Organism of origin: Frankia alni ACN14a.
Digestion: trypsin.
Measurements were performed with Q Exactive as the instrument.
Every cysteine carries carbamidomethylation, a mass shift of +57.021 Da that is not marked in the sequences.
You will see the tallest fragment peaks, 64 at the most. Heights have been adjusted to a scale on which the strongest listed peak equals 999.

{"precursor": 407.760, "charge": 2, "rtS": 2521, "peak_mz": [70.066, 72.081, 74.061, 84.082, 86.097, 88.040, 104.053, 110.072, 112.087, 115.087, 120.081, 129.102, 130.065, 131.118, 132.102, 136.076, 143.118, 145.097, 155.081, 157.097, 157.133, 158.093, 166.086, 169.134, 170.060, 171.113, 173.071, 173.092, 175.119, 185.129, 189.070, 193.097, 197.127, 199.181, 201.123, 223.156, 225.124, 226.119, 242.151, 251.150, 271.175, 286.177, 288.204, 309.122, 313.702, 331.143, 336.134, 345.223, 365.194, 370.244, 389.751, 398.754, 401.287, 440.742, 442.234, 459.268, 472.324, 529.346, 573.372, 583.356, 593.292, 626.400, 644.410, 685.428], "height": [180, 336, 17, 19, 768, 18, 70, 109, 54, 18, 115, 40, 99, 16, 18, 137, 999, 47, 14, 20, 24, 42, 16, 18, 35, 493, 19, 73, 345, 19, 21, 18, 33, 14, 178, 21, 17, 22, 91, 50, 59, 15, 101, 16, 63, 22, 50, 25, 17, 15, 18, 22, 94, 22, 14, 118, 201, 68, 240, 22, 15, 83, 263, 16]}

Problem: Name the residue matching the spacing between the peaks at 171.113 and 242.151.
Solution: The distance between the peaks is 71.038, which fits the residue mass of alanine (A), 71.037.

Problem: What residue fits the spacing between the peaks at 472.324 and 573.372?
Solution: Gap 101.048: threonine (T), residue mass 101.048.

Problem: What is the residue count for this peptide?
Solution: Its length is 8 residues.

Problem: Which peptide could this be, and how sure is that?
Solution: {"GLATALLR": "99%"}

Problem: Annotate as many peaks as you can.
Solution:
y1	175.119
y2	288.204
y3	401.287
y4	472.324
y5	573.372
y6	644.410
b2	171.113
b3	242.151
y1-17	158.093
y2-17	271.175
y6-18	626.400
y6-18(2+)	313.702
y7-18(2+)	370.244
a2	143.118
precursor-18(2+)	398.754
int AT-28	145.097
int AT-18	155.081
int LA-28	157.133
int AT	173.092
int LA	185.129
int LAT	286.177
Imm-T	74.061
Imm-L/I	86.097
Imm-R-17	112.087

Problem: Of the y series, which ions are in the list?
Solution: y1, y2, y3, y4, y5 and y6.

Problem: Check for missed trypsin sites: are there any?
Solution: Zero.